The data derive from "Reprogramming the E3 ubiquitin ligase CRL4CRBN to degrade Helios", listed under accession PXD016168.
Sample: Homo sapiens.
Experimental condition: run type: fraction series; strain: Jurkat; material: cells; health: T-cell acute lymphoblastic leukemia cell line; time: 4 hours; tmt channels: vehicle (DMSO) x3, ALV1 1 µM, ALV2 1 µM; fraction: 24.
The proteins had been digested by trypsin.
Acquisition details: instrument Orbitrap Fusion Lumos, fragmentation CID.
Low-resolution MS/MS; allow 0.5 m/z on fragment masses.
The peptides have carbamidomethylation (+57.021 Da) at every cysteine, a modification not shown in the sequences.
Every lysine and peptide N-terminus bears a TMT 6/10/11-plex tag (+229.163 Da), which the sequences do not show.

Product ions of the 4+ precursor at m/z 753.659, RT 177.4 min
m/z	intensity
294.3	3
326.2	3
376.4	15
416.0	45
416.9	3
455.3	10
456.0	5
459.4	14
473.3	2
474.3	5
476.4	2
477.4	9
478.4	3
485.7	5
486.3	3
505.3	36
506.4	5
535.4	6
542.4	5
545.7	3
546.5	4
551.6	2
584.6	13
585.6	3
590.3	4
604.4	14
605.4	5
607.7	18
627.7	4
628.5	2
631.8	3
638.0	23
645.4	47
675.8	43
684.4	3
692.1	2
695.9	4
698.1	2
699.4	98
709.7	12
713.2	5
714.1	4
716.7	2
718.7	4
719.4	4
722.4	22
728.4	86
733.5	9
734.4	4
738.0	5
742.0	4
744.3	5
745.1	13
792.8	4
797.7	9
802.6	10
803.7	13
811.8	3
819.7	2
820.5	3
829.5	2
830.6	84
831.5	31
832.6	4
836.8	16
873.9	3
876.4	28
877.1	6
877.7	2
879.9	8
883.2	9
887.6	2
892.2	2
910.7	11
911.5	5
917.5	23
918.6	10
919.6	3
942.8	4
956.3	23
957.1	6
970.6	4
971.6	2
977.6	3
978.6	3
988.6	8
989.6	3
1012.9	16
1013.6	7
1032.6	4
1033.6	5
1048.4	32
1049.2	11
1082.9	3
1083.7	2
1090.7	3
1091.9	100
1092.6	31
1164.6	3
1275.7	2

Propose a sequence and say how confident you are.
KPPQPPGPCWFCLASPEVEK (0.99)

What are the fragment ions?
[(376.4, "y1"), (505.3, "y2"), (604.4, "y3"), (733.5, "y4"), (830.6, "y5"), (416.0, "y5++"), (917.5, "y6"), (459.4, "y6++"), (988.6, "y7"), (1164.6, "y18++"), (455.3, "b4++"), (709.7, "b9++"), (802.6, "b10++"), (876.4, "b11++"), (956.3, "b12++"), (1012.9, "b13++"), (1048.4, "b14++"), (1091.9, "b15++"), (970.6, "y7-H2O"), (506.4, "y2 M+1"), (605.4, "y3 M+1"), (734.4, "y4 M+1"), (831.5, "y5 M+1"), (918.6, "y6 M+1"), (989.6, "y7 M+1")]

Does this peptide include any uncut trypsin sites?
No missed cleavages.

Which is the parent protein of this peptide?
CWF19-like protein 1 (CWF19L1, Q69YN2), residues 320 to 339.